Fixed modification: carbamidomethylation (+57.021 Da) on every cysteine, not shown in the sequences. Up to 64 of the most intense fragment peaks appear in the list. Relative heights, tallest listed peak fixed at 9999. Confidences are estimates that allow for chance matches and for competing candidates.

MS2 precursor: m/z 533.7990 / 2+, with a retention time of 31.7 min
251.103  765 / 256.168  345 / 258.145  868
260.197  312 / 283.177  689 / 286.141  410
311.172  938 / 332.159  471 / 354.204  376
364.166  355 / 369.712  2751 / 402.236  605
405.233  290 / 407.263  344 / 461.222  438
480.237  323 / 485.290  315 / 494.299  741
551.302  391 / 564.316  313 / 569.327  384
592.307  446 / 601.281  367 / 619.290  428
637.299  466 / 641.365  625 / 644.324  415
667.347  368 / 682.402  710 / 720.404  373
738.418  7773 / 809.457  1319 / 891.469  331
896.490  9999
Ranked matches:
- AVSAPFSFLK (very strong)
Chemical formula: C52H79N11O13 | Precursor mass error: -2.3 ppm | Explained intensity: 74% | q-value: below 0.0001 | Observed mass: 1065.583 Da
Marked peaks:
251.103  765 <unknown> / 256.168  345 <unknown> / 258.145  868 <b3>
260.197  312 <y2> / 283.177  689 <unknown> / 286.141  410 <unknown>
311.172  938 <b4-18> / 332.159  471 <internal-PFS> / 354.204  376 <unknown>
364.166  355 <unknown> / 369.712  2751 <y6(2+)> / 402.236  605 <unknown>
405.233  290 <y7(2+)> / 407.263  344 <y3> / 461.222  438 <unknown>
480.237  323 <unknown> / 485.290  315 <unknown> / 494.299  741 <y4>
551.302  391 <unknown> / 564.316  313 <unknown> / 569.327  384 <unknown>
592.307  446 <unknown> / 601.281  367 <unknown> / 619.290  428 <unknown>
637.299  466 <unknown> / 641.365  625 <y5> / 644.324  415 <unknown>
667.347  368 <unknown> / 682.402  710 <unknown> / 720.404  373 <y6-18>
738.418  7773 <y6> / 809.457  1319 <y7> / 891.469  331 <unknown>
896.490  9999 <y8>

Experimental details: The sample material stems from Myxococcus xanthus DK 1622. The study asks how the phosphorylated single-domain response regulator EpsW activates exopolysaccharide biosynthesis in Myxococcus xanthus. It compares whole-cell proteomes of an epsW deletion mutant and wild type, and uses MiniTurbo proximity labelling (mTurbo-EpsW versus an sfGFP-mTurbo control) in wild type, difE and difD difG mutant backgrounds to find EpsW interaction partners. Sample conditions: strain: DK1622 background; material: cells. The digest was prepared with trypsin. Peptides were fragmented with HCD and the spectra were recorded on Orbitrap Exploris 480.